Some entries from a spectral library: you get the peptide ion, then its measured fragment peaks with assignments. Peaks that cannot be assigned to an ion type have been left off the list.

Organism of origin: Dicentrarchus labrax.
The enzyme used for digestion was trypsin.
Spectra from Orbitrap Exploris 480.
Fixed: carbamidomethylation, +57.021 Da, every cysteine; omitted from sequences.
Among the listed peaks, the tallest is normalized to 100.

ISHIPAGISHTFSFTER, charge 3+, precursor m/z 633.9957
120.0807 | 15 imm. F / 141.1019 | 6 int. PA-CO / 169.0972 | 7 int. PA / 173.1283 | 6 a2 / 175.1190 | 17 y1 /
223.1552 | 30 int. HI-CO / 225.0982 | 33 int. SH / 226.1198 | 19 int. PAG / 242.1502 | 5 int. AGI / 251.1501 | 24 int. HI /
320.1714 | 32 b3-H2O / 338.1819 | 91 b3 / 423.2726 | 10 a4 / 426.2353 | 6 int. PAGIS / 451.2665 | 20 b4 /
503.7375 | 7 y8-H2O^2 / 512.7435 | 8 y8^2 / 547.2552 | 5 y9-H2O^2 / 556.2608 | 7 y9^2 / 563.2955 | 6 int. PAGISH /
567.2889 | 6 y15^3 / 639.3102 | 13 y5 / 641.3145 | 12 y11^2 / 676.8317 | 11 y12^2 / 716.3536 | 26 y13-H2O^2 /
725.3594 | 100 y13^2 / 781.9021 | 14 y14^2 / 786.3788 | 29 y6 / 887.4249 | 38 y7 / 1024.4829 | 18 y8 /
1093.5049 | 7 y9-H2O / 1111.5170 | 33 y9 / 1281.6221 | 5 y11 / 1449.7096 | 8 y13
Posterior probability: 99%